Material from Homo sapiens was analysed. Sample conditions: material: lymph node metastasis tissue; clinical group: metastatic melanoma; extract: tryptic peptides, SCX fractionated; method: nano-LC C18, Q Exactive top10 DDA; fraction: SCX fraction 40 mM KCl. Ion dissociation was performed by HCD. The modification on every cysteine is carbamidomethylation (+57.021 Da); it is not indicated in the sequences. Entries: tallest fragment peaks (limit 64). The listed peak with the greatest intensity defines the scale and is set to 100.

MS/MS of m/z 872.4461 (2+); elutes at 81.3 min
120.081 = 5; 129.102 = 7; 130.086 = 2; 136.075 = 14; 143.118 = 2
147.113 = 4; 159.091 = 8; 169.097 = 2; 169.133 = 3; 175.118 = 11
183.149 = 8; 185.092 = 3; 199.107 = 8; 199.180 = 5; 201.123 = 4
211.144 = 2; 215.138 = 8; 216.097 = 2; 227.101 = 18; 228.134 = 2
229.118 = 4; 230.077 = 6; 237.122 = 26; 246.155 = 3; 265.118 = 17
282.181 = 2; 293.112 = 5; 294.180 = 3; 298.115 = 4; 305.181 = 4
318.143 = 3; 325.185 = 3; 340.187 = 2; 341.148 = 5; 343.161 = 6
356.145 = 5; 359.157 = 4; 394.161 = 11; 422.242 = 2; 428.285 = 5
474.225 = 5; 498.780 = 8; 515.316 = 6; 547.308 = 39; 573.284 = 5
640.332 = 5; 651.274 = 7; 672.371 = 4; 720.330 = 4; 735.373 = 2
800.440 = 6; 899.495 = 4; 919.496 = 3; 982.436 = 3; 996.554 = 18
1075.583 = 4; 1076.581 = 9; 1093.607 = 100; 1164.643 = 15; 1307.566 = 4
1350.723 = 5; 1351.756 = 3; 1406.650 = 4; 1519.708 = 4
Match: TYEWAPPVQNQALAR (0.99)
Chemical formula: C79H118N22O23; Calculated monoisotopic mass: 1742.8740 Da; Precursor mass error: +2.1 ppm; Share of listed intensity explained: 64%; Neutral mass: 1742.878 Da; Residues the ladder does not order: T1-Y2, N10-L13
Fragment assignments: y1+ +R = 175.118, y2+ +A = 246.155, y6+ = 672.371, y7+ +Q = 800.440, y8+ +V = 899.495, y9+ +P = 996.554, y9++ = 498.780, y10+ +P = 1093.607, y10++ = 547.308, y11+ +A = 1164.643, y12+ +W = 1350.723, b2+ +TY = 265.118, b3+ +E = 394.161, b5+ +WA = 651.274, y10-NH3+ = 1076.581, a2+ = 237.122, AP internal = 169.097, VQ internal = 228.134, YE internal = 293.112, PPV internal = 294.180, PVQ internal = 325.185, immonium Y = 136.075, immonium W = 159.091